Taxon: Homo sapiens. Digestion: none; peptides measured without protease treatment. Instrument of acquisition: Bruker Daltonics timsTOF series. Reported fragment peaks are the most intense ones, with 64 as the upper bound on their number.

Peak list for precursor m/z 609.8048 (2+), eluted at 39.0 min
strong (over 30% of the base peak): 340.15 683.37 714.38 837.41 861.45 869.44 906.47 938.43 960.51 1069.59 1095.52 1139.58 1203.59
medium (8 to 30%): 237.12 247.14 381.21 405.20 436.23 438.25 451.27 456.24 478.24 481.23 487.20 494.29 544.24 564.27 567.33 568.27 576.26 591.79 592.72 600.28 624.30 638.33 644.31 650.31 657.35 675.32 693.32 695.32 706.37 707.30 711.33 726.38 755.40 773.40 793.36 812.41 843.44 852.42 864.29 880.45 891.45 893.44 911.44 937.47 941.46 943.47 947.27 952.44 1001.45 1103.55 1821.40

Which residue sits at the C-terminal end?
That is tyrosine (Y).

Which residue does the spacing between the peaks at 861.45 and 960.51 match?
That is a gap of 99.06, so it matches valine (V) (residue mass 99.07).

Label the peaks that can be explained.
381.21 y3, 494.29 y4, 657.35 y5, 714.38 y6, 861.45 y7, 960.51 y8, 943.47 y8-NH3, 340.15 b3-H2O, 544.24 b5-H2O, 707.30 b6-H2O

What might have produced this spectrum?
EEVFGYLAKY (near certain)

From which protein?
Mediator of RNA polymerase II transcription subunit 12 (MED12, Q93074), residues 140 to 149.